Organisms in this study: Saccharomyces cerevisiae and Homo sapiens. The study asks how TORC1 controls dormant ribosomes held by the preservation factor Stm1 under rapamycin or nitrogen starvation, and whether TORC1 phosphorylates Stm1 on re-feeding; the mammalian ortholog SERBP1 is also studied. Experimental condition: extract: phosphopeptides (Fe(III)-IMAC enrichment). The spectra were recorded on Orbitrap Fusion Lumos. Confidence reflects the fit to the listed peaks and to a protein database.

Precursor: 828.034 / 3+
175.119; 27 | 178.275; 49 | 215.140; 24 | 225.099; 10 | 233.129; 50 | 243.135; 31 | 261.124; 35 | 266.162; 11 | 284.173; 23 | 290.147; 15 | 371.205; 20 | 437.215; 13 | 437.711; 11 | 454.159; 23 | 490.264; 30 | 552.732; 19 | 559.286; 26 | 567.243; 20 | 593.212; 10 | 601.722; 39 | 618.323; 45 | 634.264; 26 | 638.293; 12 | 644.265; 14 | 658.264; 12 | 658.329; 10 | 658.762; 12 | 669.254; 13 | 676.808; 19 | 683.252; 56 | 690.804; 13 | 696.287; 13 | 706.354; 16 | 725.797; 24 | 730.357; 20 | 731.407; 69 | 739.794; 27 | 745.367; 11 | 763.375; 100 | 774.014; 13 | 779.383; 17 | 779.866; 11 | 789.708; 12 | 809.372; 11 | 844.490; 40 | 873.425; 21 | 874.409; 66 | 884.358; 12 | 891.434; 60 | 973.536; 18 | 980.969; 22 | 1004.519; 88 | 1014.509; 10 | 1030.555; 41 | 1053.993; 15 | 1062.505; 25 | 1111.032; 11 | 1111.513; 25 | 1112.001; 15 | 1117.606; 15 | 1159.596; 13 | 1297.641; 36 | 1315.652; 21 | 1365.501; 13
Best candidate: YPYSC(+57.02)RS(+79.97)QENILQGFSTSHK
Confidence: 70%
Other possibilities: YPYS(+79.97)C(+57.02)RSQENILQGFSTSHK (confidence 30%)
These differ only in where the modification sits.
Measured neutral mass: 2481.080 Da
Peak assignments under the best match:
| m/z | ion |
|---|---|
| 225.099 | int(SH) |
| 233.129 | a2 |
| 261.124 | b2 |
| 266.162 | y2-H2O |
| 284.173 | y2 |
| 371.205 | y3 |
| 437.215 | y8-H2O²⁺ |
| 437.711 | y8-NH3²⁺ |
| 559.286 | y5 |
| 567.243 | int(YSC(+57.02)R) |
| 634.264 | b10-H3PO4²⁺ |
| 683.252 | b10²⁺ |
| 690.804 | b11-H3PO4²⁺ |
| 706.354 | y6 |
| 739.794 | b11²⁺ |
| 745.367 | y7-H2O |
| 763.375 | y7 |
| 779.383 | y14-H3PO4²⁺ |
| 873.425 | y8-H2O |
| 874.409 | y8-NH3 |
| 891.434 | y8 |
| 980.969 | y17-H3PO4²⁺ |
| 1004.519 | y9 |
| 1062.505 | y18-H3PO4²⁺ |
| 1111.032 | y19-H3PO4²⁺ |
| 1117.606 | y10 |
| 1365.501 | b10 |